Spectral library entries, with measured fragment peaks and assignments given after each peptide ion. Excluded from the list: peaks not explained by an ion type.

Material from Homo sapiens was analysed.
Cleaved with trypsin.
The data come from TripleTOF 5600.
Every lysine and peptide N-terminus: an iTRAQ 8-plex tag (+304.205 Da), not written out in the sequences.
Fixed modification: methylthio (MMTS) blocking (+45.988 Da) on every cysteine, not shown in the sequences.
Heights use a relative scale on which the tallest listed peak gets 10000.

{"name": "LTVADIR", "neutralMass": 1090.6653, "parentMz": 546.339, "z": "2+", "mz": [158.093, 175.120, 201.124, 270.192, 271.177, 288.205, 390.295, 418.295, 457.248, 501.333, 519.344, 600.403, 618.414, 674.376, 689.447, 804.479, 1091.674], "rel": [303, 1598, 278, 187, 445, 10000, 445, 1763, 187, 380, 757, 303, 350, 591, 225, 3860, 5723], "assignment": ["y(1)-NH3", "y(1)", "int(TV)", "y(2)-H2O", "y(2)-NH3", "y(2)", "a(1)", "b(1)", "y(4)-NH3", "b(2)-H2O", "b(2)", "b(3)-H2O", "b(3)", "y(6)", "b(4)", "b(5)", "prec"]}
Match confidence: high

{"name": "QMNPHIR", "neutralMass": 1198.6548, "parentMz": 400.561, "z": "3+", "mz": [104.054, 110.073, 175.120, 288.203, 305.213, 425.265, 433.272, 505.285, 522.315, 536.318, 564.312], "rel": [2493, 2656, 5669, 3195, 8155, 2873, 10000, 1205, 8386, 1134, 1963], "assignment": ["imm M", "imm H", "y(1)", "y(2)", "tag ion", "y(3)", "b(1)", "y(4)-NH3", "y(4)", "a(2)", "b(2)"]}
Match confidence: high

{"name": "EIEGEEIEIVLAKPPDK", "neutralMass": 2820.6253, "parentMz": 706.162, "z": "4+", "mz": [305.210, 332.199, 380.723, 434.254, 451.314, 547.332, 566.340, 617.428, 663.396, 676.385, 733.408, 738.472, 760.451, 834.442, 862.446, 991.475, 1104.585, 1233.605, 1263.767], "rel": [3330, 568, 1998, 3584, 6050, 2644, 1052, 2109, 1962, 2109, 1110, 666, 10000, 888, 2754, 8047, 1522, 5786, 603], "assignment": ["tag ion", "y(3)++", "y(4)++", "b(1)", "y(1)", "b(2)", "y(2)", "int(LAK)", "y(3)", "b(3)", "b(4)", "y(8)++", "y(4)", "a(5)", "b(5)", "b(6)", "b(7)", "b(8)", "y(6)"]}
Match confidence: high